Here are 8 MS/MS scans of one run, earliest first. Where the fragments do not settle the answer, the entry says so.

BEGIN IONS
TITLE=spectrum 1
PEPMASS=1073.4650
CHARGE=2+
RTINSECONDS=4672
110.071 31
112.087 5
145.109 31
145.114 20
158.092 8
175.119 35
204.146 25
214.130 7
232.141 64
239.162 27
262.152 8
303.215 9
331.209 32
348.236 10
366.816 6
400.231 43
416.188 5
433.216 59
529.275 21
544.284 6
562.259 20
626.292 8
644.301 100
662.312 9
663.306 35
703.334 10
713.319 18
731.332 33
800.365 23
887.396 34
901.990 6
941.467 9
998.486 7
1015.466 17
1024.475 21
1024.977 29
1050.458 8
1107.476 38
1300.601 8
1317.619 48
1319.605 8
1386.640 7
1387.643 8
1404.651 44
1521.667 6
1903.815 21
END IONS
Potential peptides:
1) (+144.10)-SVS(+79.97)EDSPLGYSHTEGNSR	probable
2) (+144.10)-SVSEDS(+79.97)PLGYSHTEGNSR	unlikely
Formula: C82[13C]3H133N25[15N]O37P
Calculated monoisotopic mass: 2144.9134 Da
Backbone bonds with an ion: 13 of 17
Ion assignments (top candidate):
m/z 110.071: immonium H
m/z 112.087: immonium R-NH3
m/z 145.109: intact tag
m/z 158.092: y(1)-NH3
m/z 175.119: y(1)
m/z 204.146: a(1)
m/z 232.141: b(1)
m/z 262.152: y(2)
m/z 303.215: a(2)
m/z 331.209: b(2)
m/z 400.231: b(3)-H3PO4
m/z 416.188: y(4)-NH3
m/z 433.216: y(4)
m/z 529.275: b(4)-H3PO4
m/z 562.259: y(5)
m/z 644.301: b(5)-H3PO4
m/z 663.306: y(6)
m/z 731.332: b(6)-H3PO4
m/z 800.365: y(7)
m/z 887.396: y(8)
m/z 941.467: b(8)-H3PO4
m/z 998.486: b(9)-H3PO4
m/z 1024.475: parent-H3PO4++
m/z 1024.977: parent-H3PO4++ isotope
m/z 1050.458: y(9)
m/z 1107.476: y(10)
m/z 1300.601: y(12)-NH3
m/z 1317.619: y(12)
m/z 1386.640: y(13)-H2O
m/z 1387.643: y(13)-H2O isotope
m/z 1404.651: y(13)

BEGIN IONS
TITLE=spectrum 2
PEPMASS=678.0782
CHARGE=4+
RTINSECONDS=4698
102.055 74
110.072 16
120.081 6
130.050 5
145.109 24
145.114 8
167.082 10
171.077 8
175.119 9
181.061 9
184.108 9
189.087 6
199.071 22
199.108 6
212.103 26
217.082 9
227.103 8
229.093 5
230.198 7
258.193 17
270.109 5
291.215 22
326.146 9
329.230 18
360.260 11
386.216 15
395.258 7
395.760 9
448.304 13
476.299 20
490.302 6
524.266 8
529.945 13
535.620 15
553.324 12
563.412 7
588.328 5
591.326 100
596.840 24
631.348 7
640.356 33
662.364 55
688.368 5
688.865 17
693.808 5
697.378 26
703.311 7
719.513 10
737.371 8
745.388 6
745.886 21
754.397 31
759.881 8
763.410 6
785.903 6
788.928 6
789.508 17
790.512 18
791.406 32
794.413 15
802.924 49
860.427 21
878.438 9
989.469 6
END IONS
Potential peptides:
1) (+144.10)-IAFDAESEPNNSSGS(+79.97)MEK(+144.10)RK(+144.10)	probable
2) (+144.10)-IAFDAESEPNNSS(+79.97)GSMEK(+144.10)RK(+144.10)	unlikely
Formula: C102[13C]9H182N30[15N]3O41PS
Calculated monoisotopic mass: 2708.2842 Da
Backbone bonds with an ion: 10 of 19
Ion assignments (top candidate):
m/z 102.055: immonium E
m/z 120.081: immonium F
m/z 145.109: intact tag
m/z 184.108: int(PN-CO)
m/z 189.087: int(ES-CO)
m/z 199.071: int(ES-H2O)
m/z 199.108: int(EP-CO)
m/z 212.103: int(PN)
m/z 217.082: int(ES)
m/z 227.103: int(EP)
m/z 229.093: int(NN)
m/z 230.198: a(1)
m/z 258.193: b(1)
m/z 291.215: y(1)
m/z 326.146: int(PNN)
m/z 329.230: b(2)
m/z 360.260: y(3)++
m/z 448.304: a(3)
m/z 476.299: b(3)
m/z 490.302: y(5)++
m/z 553.324: y(7)-H3PO4++
m/z 591.326: b(4)
m/z 596.840: y(8)-H3PO4++
m/z 640.356: y(9)-H3PO4++
m/z 662.364: b(5)
m/z 697.378: y(10)-H3PO4++
m/z 719.513: y(3)
m/z 754.397: y(11)-H3PO4++
m/z 763.410: a(6)
m/z 791.406: b(6)
m/z 802.924: y(12)-H3PO4++
m/z 860.427: b(7)-H2O
m/z 878.438: b(7)
m/z 989.469: b(8)-H2O

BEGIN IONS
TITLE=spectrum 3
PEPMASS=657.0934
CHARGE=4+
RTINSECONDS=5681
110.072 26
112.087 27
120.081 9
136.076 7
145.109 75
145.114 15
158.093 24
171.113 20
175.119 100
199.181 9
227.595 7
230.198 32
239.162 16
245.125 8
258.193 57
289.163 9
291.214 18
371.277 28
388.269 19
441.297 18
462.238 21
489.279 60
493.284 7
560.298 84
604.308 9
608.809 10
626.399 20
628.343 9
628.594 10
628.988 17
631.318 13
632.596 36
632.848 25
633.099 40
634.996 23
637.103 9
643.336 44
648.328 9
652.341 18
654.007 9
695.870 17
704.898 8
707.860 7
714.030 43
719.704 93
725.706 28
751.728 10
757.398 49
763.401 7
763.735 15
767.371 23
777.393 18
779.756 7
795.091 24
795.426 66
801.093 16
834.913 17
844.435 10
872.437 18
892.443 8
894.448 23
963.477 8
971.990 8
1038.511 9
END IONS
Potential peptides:
1) (+144.10)-LLPTGPPHREPS(+79.97)PVRYDNLSR	confident
Formula: C110[13C]3H182N34[15N]O35P
Calculated monoisotopic mass: 2624.3346 Da
Backbone bonds with an ion: 9 of 20
Ion assignments:
m/z 110.072: immonium H
m/z 112.087: immonium R-NH3
m/z 136.076: immonium Y
m/z 145.109: intact tag
m/z 158.093: y(1)-NH3
m/z 175.119: y(1)
m/z 230.198: a(1)
m/z 245.125: y(2)-NH3
m/z 258.193: b(1)
m/z 371.277: b(2)
m/z 462.238: y(7)++
m/z 489.279: y(4)
m/z 560.298: y(9)++
m/z 604.308: y(5)
m/z 626.399: b(5)
m/z 631.318: int(PVRYD)
m/z 632.596: parent-H3PO4++++
m/z 632.848: parent-H3PO4++++ isotope
m/z 633.099: parent-H3PO4++++ 2nd isotope
m/z 643.336: y(11)-H3PO4++
m/z 704.898: b(12)-H3PO4++
m/z 707.860: y(12)-H3PO4++
m/z 767.371: y(6)

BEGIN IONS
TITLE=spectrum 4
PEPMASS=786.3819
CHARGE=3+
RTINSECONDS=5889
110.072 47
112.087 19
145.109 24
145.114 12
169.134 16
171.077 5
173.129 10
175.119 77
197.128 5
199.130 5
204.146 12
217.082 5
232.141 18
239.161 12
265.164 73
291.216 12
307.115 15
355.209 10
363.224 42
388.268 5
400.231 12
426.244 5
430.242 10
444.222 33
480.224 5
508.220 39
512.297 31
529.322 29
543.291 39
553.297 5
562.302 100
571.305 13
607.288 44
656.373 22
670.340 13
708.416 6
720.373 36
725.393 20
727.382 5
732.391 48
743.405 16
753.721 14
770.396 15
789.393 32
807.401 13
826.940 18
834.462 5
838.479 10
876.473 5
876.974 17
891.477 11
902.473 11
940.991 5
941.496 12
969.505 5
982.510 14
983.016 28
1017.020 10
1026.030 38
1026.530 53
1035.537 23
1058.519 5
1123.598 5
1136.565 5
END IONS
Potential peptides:
1) (+144.10)-SM(+15.99)EVLSITDAGSGGS(+79.97)PVPTRR	probable
Formula: C91[13C]3H162N28[15N]O37PS
Calculated monoisotopic mass: 2356.1216 Da
Backbone bonds with an ion: 9 of 20
Ion assignments:
m/z 112.087: immonium R-NH3
m/z 145.109: intact tag
m/z 169.134: int(PV-CO)
m/z 175.119: y(1)
m/z 197.128: int(PV)
m/z 204.146: a(1)
m/z 217.082: int(TD)
m/z 232.141: b(1)
m/z 265.164: y(4)++
m/z 355.209: int(PTR)
m/z 363.224: y(6)++
m/z 426.244: y(8)-H3PO4++
m/z 444.222: b(3)-CH4SO
m/z 480.224: a(3)
m/z 508.220: b(3)
m/z 512.297: y(4)-NH3
m/z 529.322: y(4)
m/z 543.291: b(4)-CH4SO
m/z 562.302: y(12)-H3PO4++
m/z 607.288: b(4)
m/z 656.373: b(5)-CH4SO
m/z 670.340: y(14)-H3PO4++
m/z 708.416: y(6)-NH3
m/z 720.373: b(5)
m/z 743.405: b(6)-CH4SO
m/z 753.721: parent-H3PO4+++
m/z 770.396: y(16)-H3PO4++
m/z 789.393: b(6)-H2O
m/z 807.401: b(6)
m/z 826.940: y(17)-H3PO4++
m/z 876.473: y(18)-H3PO4++
m/z 902.473: b(7)-H2O
m/z 940.991: y(19)-H3PO4++
m/z 1123.598: y(12)-H3PO4
m/z 1136.565: b(9)

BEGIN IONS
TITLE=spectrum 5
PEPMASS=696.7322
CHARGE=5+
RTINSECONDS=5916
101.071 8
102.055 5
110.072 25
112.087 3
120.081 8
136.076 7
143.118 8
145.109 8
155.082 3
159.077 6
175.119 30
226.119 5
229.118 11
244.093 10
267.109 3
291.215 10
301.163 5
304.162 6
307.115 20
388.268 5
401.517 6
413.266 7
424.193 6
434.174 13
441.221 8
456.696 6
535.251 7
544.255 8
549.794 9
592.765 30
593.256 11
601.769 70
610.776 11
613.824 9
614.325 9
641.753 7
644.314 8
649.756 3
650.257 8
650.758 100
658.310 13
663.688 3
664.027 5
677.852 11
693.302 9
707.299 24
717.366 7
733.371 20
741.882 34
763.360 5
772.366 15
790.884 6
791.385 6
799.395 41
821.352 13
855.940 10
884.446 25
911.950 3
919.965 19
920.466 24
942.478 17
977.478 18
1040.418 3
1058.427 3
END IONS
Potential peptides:
1) (+144.10)-S(+79.97)SGRYHSADDILDAGLDQQQRPQYIHER	likely
2) (+144.10)-SS(+79.97)GRYHSADDILDAGLDQQQRPQYIHER	unlikely
Ion assignments (top candidate):
m/z 101.071: immonium Q
m/z 102.055: immonium E
m/z 110.072: immonium H
m/z 112.087: immonium R-NH3
m/z 136.076: immonium Y
m/z 145.109: intact tag
m/z 159.077: int(SA)
m/z 175.119: y(1)
m/z 226.119: int(PQ)
m/z 229.118: int(DI)
m/z 244.093: int(DQ)
m/z 267.109: int(HE)
m/z 301.163: b(2)-H3PO4
m/z 304.162: y(2)
m/z 424.193: y(3)-NH3
m/z 434.174: b(10)+++
m/z 441.221: y(3)
m/z 456.696: b(6)++
m/z 544.255: b(9)-H3PO4++
m/z 549.794: y(8)++
m/z 601.769: b(10)-H3PO4++
m/z 613.824: y(9)++
m/z 614.325: y(9)++ isotope
m/z 641.753: b(10)-H2O++
m/z 650.758: b(10)++
m/z 658.310: b(11)-H3PO4++
m/z 677.852: y(10)++
m/z 707.299: b(11)++
m/z 717.366: y(5)
m/z 733.371: y(11)-NH3++
m/z 741.882: y(11)++
m/z 772.366: b(13)-H3PO4++
m/z 790.884: y(12)-NH3++
m/z 791.385: y(12)-NH3++ isotope
m/z 799.395: y(12)++
m/z 821.352: b(13)++
m/z 855.940: y(13)++
m/z 884.446: y(14)++
m/z 919.965: y(15)++
m/z 920.466: y(15)++ isotope
m/z 942.478: y(7)
m/z 977.478: y(16)++

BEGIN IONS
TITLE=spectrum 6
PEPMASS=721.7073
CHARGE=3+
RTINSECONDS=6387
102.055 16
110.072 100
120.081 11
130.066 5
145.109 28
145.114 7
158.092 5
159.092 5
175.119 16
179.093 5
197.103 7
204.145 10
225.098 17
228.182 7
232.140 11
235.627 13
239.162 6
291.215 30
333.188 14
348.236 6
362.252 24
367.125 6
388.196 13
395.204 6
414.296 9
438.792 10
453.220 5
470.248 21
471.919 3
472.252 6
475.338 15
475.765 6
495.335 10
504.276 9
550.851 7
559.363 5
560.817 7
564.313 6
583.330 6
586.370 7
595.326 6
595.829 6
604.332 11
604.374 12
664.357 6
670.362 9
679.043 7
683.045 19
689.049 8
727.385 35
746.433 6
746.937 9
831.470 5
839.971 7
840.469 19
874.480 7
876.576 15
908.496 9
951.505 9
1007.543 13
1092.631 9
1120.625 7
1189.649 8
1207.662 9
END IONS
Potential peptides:
1) (+144.10)-SSS(+79.97)WGSTEQLK(+144.10)EIAK(+144.10)	possible
2) (+144.10)-SS(+79.97)SWGSTEQLK(+144.10)EIAK(+144.10)	possible
Ion assignments (top candidate):
m/z 102.055: immonium E
m/z 145.109: intact tag
m/z 159.092: immonium W
m/z 204.145: a(1)
m/z 232.140: b(1)
m/z 291.215: y(1)
m/z 362.252: y(2)
m/z 388.196: b(3)-H3PO4
m/z 438.792: y(5)++
m/z 475.338: y(3)
m/z 495.335: y(6)++
m/z 550.851: y(7)-NH3++
m/z 559.363: y(7)++
m/z 586.370: y(4)-H2O
m/z 604.374: y(4)
m/z 689.049: parent-H3PO4+++
m/z 746.433: y(11)++
m/z 746.937: y(11)++ isotope
m/z 876.576: y(5)

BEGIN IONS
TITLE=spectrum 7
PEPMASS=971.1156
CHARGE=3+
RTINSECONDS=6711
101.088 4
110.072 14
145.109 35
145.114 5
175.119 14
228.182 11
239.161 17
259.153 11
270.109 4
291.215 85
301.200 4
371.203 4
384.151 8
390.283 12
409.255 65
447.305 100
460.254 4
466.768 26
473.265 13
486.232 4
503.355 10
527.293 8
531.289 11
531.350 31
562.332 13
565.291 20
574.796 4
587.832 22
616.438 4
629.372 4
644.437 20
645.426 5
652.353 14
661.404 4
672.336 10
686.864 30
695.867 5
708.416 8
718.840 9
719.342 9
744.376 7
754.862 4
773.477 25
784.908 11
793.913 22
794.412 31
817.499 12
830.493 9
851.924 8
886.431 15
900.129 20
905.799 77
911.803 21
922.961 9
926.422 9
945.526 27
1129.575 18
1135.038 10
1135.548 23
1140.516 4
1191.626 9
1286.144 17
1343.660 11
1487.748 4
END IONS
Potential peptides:
1) (+144.10)-NK(+144.10)LEGDS(+79.97)DVDS(+79.97)ELEDRVDGVK(+144.10)	confident
Formula: C106[13C]9H193N30[15N]3O50P2
Calculated monoisotopic mass: 2910.3262 Da
Backbone bonds with an ion: 16 of 20
Ion assignments:
m/z 145.109: intact tag
m/z 259.153: b(1)
m/z 291.215: y(1)
m/z 371.203: int(DRV)
m/z 390.283: y(2)
m/z 409.255: y(6)++
m/z 447.305: y(3)
m/z 466.768: y(7)++
m/z 473.265: b(6)++
m/z 486.232: int(DRVD)
m/z 503.355: a(2)
m/z 531.289: y(8)++
m/z 531.350: b(2)
m/z 562.332: y(4)
m/z 565.291: b(8)-H3PO4++
m/z 587.832: y(9)++
m/z 616.438: a(3)
m/z 644.437: b(3)
m/z 652.353: y(10)++
m/z 661.404: y(5)
m/z 672.336: b(10)-H3PO4++
m/z 686.864: y(11)-H3PO4++
m/z 744.376: y(12)-H3PO4++
m/z 773.477: b(4)
m/z 793.913: y(13)-H3PO4++
m/z 794.412: y(13)-H3PO4++ isotope
m/z 817.499: y(6)
m/z 830.493: b(5)
m/z 945.526: b(6)
m/z 1129.575: b(8)-H3PO4
m/z 1343.660: b(10)-H3PO4
m/z 1487.748: y(12)-H3PO4

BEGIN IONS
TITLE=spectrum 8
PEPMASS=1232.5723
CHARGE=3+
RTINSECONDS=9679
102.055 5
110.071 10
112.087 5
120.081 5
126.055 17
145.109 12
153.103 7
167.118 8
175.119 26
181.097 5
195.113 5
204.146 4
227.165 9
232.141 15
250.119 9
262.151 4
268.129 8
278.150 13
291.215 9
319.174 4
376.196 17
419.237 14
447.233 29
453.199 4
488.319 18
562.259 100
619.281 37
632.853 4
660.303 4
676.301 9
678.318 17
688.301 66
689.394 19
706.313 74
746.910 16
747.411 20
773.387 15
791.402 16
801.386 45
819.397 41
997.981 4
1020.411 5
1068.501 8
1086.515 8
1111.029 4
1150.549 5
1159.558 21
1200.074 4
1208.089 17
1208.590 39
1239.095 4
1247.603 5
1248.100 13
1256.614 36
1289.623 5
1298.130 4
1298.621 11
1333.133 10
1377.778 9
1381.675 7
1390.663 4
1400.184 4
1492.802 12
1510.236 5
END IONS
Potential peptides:
1) (+144.10)-SSGADGSLPST(+79.97)PPPPEEEEDDLYRQSLEIISR	probable
Formula: C151[13C]3H244N40[15N]O62P
Calculated monoisotopic mass: 3694.7009 Da
Backbone bonds with an ion: 19 of 31
Ion assignments:
m/z 102.055: immonium E
m/z 112.087: immonium R-NH3
m/z 145.109: intact tag
m/z 167.118: int(PP-CO)
m/z 175.119: y(1)
m/z 195.113: int(PP)
m/z 204.146: a(1)
m/z 232.141: b(1)
m/z 262.151: y(2)
m/z 319.174: b(2)
m/z 376.196: b(3)
m/z 419.237: a(4)
m/z 447.233: b(4)
m/z 453.199: int(PPEE)
m/z 488.319: y(4)
m/z 562.259: b(5)
m/z 619.281: b(6)
m/z 632.853: y(10)++
m/z 678.318: a(7)
m/z 688.301: b(7)-H2O
m/z 689.394: y(11)++
m/z 706.313: b(7)
m/z 746.910: y(12)++
m/z 747.411: y(12)++ isotope
m/z 791.402: a(8)
m/z 801.386: b(8)-H2O
m/z 819.397: b(8)
m/z 997.981: y(16)++
m/z 1086.515: b(11)-H3PO4
m/z 1111.029: y(18)++
m/z 1150.549: y(19)-H2O++
m/z 1159.558: y(19)++
m/z 1208.089: y(20)++
m/z 1208.590: y(20)++ isotope
m/z 1247.603: y(21)-H2O++
m/z 1248.100: y(21)-NH3++
m/z 1256.614: y(21)++
m/z 1298.130: y(22)-H3PO4++
m/z 1298.621: y(22)-H3PO4++ isotope
m/z 1377.778: y(11)
m/z 1492.802: y(12)

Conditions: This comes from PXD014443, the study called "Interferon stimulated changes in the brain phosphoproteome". Source organism: Mus musculus. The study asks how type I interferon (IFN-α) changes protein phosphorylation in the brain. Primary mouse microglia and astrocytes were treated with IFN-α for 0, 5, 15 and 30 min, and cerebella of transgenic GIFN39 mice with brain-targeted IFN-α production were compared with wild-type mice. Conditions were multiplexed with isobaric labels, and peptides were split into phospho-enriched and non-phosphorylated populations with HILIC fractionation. Sample conditions: material: primary astrocytes; extract: singly phosphorylated peptides; fraction: 2. Cleaved with trypsin. Mass spectrometer: Q Exactive.